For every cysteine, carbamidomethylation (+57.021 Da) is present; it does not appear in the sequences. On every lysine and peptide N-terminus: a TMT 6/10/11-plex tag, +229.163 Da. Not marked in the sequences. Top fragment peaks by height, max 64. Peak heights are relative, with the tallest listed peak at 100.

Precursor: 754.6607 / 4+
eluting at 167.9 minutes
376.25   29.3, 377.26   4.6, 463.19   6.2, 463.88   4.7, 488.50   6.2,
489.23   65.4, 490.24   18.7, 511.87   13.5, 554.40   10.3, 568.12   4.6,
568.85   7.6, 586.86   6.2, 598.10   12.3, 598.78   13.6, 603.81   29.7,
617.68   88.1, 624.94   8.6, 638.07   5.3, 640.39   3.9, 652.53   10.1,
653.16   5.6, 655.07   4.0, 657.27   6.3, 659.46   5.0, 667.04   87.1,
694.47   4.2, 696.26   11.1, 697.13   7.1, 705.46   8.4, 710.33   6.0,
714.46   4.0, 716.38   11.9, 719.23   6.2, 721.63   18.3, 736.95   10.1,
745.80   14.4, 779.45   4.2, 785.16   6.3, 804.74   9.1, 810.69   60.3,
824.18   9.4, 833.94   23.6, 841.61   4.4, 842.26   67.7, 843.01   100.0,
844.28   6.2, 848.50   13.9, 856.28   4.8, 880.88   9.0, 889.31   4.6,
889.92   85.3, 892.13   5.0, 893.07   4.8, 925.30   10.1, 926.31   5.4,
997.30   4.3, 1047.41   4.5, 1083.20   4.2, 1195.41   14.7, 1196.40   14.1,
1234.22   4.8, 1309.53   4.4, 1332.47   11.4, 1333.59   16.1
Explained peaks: 376.25 (y1+), 377.26 (y1+ 13C), 489.23 (y2+), 490.24 (y2+ 13C), 657.27 (b5+), 716.38 (y4+), 779.45 (b14++), 842.26 (y14++), 856.28 (b7+), 892.13 (y15++), 925.30 (b8-H3PO4+), 926.31 (b8-H3PO4+ 13C), 997.30 (y17++), 1195.41 (y22-H3PO4++), 1332.47 (b11+)
Proposed peptides:
* GIEGAQAS(ph)PLVPGAGEIINTDNIIK [90%]
PTMs: phosphorylation on S8; Elemental formula: C124[13C]8H222N31[15N]2O44P; Calculated monoisotopic mass: 3014.6095 Da; Precursor error: +1.4 ppm; From protein: ATP-binding cassette sub-family D member 3 (Abcd3, P55096); Organism: Mus musculus

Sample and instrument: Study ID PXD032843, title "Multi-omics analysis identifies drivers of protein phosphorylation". Sample origin: Mus musculus. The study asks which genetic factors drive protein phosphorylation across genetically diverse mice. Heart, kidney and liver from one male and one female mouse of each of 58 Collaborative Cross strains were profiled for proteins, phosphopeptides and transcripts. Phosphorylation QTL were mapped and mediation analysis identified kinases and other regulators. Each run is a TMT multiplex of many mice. Experimental condition: strain: Collaborative Cross strains (mixed in multiplex); material: liver; treatment: fasted 6 hours; extract: Fe-NTA phosphopeptide enrichment; multiplexed samples: male and female mice of 58 Collaborative Cross strains plus pooled reference. The proteins had been digested by trypsin. Fragmentation method: CID. Expect fragment mass errors of up to 0.5 m/z.